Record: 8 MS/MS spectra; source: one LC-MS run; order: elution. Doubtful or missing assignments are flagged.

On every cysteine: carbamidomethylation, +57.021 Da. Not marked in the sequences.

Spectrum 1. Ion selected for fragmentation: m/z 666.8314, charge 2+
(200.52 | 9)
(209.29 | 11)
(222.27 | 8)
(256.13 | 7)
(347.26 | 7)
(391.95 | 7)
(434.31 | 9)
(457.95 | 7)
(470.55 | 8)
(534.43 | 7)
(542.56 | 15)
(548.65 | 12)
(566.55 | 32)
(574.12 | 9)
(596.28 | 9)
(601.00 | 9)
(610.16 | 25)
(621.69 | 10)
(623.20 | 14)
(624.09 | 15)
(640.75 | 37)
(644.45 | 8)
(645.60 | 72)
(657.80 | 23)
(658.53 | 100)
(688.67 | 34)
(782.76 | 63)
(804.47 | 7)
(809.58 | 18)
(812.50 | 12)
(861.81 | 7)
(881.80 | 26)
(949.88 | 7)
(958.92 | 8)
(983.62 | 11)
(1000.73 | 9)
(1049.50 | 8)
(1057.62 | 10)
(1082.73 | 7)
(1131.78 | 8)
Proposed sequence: NSYSVHGAALGEK (high)
Calculated mass: 1331.6470 Da
Peak identities:
b(3)-18: 347.26
y(8)(2+): 391.95
b(4)-18: 434.31
b(5)-17: 534.43
y(11)(2+): 566.55
y(12)-18(2+): 601.00
y(12)(2+): 610.16
y(7): 645.60
b(6): 688.67
y(8): 782.76
y(9): 881.80
b(10)-17: 983.62
b(10): 1000.73
b(11): 1057.62
y(11): 1131.78

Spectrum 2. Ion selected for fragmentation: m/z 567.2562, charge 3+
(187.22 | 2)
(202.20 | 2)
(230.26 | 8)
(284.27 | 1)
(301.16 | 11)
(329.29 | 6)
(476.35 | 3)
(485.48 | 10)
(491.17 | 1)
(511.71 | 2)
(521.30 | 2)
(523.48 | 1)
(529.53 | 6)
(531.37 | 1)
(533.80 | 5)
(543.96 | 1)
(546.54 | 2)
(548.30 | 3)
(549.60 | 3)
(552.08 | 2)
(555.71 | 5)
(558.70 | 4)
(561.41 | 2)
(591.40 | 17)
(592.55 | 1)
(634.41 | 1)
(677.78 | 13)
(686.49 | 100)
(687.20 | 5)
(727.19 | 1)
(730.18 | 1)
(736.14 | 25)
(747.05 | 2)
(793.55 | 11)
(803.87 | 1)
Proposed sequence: GGDVW[+3.9949]DDGGAYDNVKK (low)
Peak identities:
b(3): 230.26
a(4): 301.16
b(4): 329.29
y(9)(2+): 476.35
y(14)(3+): 529.53
y(10)(2+): 533.80
y(15)(3+): 548.30
b(11)(2+): 549.60
y(11)(2+): 591.40
y(12)-17(2+) or y(12)-18(2+): 677.78
y(12)(2+): 686.49
y(13)(2+): 736.14
y(14)(2+): 793.55

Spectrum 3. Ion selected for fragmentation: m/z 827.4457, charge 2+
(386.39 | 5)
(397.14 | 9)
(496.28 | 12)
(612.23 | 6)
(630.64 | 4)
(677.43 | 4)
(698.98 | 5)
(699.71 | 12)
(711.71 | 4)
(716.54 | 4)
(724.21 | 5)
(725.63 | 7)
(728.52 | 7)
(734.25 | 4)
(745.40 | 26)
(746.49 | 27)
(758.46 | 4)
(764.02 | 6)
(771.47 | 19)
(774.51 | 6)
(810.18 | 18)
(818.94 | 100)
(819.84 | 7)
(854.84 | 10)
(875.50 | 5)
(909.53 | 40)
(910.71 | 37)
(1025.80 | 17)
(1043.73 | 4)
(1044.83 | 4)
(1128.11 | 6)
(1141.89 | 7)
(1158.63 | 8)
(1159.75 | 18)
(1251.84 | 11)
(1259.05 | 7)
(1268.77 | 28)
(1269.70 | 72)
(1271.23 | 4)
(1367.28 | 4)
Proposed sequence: IGSKPFN[+0.9840]GKLDVYSK (high)
Calculated mass: 1652.8774 Da
Peak identities:
b(4): 386.39
y(3): 397.14
y(4): 496.28
b(6)-18: 612.23
y(12)(2+): 698.98
b(7)-17: 728.52
b(7): 745.40
a(8): 774.51
parent-18(2+): 818.94
y(8): 909.53
b(10): 1043.73
b(11): 1158.63
y(11): 1268.77

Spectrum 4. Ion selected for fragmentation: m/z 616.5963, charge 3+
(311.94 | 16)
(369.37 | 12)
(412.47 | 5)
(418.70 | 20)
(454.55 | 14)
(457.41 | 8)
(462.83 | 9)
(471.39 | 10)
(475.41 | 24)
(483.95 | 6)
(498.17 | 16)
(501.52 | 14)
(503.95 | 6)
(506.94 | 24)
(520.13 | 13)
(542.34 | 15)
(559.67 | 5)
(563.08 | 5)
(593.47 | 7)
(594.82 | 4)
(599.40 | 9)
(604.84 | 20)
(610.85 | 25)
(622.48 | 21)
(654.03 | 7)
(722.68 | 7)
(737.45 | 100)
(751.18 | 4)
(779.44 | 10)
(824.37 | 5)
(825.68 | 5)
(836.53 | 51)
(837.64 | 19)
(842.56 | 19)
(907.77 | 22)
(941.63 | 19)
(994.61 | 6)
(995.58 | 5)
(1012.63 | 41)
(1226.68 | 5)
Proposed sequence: CEN[+0.9840]HNADVAVDFYHR (medium) or CENHN[+0.9840]ADVAVDFYHR (very low)
Peak identities (top candidate):
y(4)(2+): 311.94
y(7)(2+): 454.55
y(3)-18: 457.41
b(8)(2+): 471.39
y(3): 475.41
y(8)(2+): 503.95
b(9)(2+): 506.94
b(4): 542.34
b(11)-18(2+): 604.84
parent-18(3+): 610.85
y(4): 622.48
y(11)(2+): 654.03
y(12)(2+): 722.68
y(5): 737.45
b(7)-18: 824.37
y(6): 836.53
b(7): 842.56
y(7): 907.77
b(8): 941.63
b(9)-18: 994.61
b(9): 1012.63
b(11): 1226.68

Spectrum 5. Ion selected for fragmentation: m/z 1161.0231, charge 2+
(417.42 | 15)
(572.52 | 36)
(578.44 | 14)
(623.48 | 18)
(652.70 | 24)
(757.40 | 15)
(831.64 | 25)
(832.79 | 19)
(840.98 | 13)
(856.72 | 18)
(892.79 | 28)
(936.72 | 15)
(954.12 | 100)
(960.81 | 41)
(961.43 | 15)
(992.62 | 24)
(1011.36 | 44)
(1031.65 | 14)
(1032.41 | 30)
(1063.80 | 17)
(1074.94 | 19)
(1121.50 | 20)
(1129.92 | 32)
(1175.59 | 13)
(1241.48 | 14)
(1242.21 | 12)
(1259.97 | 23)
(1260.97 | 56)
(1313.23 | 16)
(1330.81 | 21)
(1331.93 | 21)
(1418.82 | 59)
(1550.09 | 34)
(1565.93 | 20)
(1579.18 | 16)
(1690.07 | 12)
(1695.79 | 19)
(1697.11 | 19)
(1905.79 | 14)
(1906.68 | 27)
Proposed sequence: MGINPIMM[+15.9949]SAGELESGN[+0.9840]AGEPAK (low) or MGINPIM[+15.9949]MSAGELESGN[+0.9840]AGEPAK (very low)
Peak identities (top candidate):
y(6): 572.52
b(7): 757.40
y(9): 831.64
y(10): 960.81
y(13): 1259.97
y(14): 1330.81
y(14) 13C: 1331.93
y(17): 1695.79
y(19): 1905.79

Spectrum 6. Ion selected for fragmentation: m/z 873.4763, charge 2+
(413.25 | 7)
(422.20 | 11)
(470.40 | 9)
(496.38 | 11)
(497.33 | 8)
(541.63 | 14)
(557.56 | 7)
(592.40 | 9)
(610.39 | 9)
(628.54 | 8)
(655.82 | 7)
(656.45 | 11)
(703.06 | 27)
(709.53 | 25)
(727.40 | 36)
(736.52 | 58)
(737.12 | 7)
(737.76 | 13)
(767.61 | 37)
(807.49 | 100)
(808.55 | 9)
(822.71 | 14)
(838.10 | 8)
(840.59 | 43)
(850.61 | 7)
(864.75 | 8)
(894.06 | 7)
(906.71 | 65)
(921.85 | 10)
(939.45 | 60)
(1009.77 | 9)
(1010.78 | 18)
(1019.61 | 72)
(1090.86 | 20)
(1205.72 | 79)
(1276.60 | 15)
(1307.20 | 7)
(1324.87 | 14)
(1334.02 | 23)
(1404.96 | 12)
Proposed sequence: VIEAGAN[+0.9840]ALVAGSAVFGAK (high)
Calculated mass: 1744.9360 Da
Peak identities:
b(4): 413.25
y(4): 422.20
b(5): 470.40
b(6): 541.63
y(6): 592.40
a(7): 628.54
b(7): 656.45
y(16)(2+): 703.06
b(8)-18: 709.53
b(8): 727.40
y(8): 736.52
y(17)(2+): 767.61
y(9): 807.49
y(9) 13C: 808.55
b(9)-18: 822.71
b(9): 840.59
parent-18(2+): 864.75
y(10): 906.71
b(10): 939.45
b(11): 1010.78
y(11): 1019.61
y(12): 1090.86
y(13): 1205.72
y(14): 1276.60
b(15): 1324.87
y(15): 1334.02
y(16): 1404.96

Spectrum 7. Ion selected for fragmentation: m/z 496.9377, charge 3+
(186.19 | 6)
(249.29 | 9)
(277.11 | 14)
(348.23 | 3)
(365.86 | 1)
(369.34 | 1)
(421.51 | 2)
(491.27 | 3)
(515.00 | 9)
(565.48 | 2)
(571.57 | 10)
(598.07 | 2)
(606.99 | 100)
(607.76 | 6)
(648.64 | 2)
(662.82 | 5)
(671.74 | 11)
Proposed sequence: FEALGWHVIW[+3.9949]VK (very low) or FEALGW[+3.9949]HVIWVK (very low)
Peak identities (top candidate):
a(2): 249.29
b(2): 277.11
b(3): 348.23
b(7)(2+): 421.51
parent-18(3+): 491.27
y(8)(2+): 515.00
y(9)(2+): 571.57
y(10)-18(2+): 598.07
y(10)(2+): 606.99
y(5): 648.64
y(11)(2+) or b(11)(2+): 671.74

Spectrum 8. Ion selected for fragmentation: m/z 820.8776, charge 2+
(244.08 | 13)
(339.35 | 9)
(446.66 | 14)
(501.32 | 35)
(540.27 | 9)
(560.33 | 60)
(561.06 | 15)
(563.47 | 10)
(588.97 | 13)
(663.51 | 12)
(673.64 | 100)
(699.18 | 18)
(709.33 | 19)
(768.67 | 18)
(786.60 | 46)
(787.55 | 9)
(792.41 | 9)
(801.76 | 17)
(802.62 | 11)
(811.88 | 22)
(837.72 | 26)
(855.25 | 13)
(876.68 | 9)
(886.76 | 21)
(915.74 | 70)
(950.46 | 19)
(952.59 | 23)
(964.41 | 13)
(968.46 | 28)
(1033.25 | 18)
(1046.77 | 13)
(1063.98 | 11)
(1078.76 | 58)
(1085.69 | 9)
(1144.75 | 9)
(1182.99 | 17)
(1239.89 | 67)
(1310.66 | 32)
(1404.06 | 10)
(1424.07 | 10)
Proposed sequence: TGN[+0.9840]ECYELLNDLAK (fairly high)
Calculated mass: 1639.7400 Da
Peak identities:
y(9)(2+): 540.27
y(5): 560.33
b(5): 563.47
y(6): 673.64
b(6)-17: 709.33
y(7)-18: 768.67
y(7): 786.60
y(7) 13C: 787.55
parent-18(2+): 811.88
b(7): 855.25
y(8): 915.74
b(8)-18: 950.46
b(8): 968.46
y(9): 1078.76
b(11): 1310.66

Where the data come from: The biological material was derived from Arabidopsis thaliana. Conditions of this sample: material: plasma membrane fraction, GFP-trap co-immunoprecipitate. Digest: trypsin. The spectra come from LTQ Orbitrap Elite, and fragmentation was by CID. Fragment tolerance: 0.5 m/z.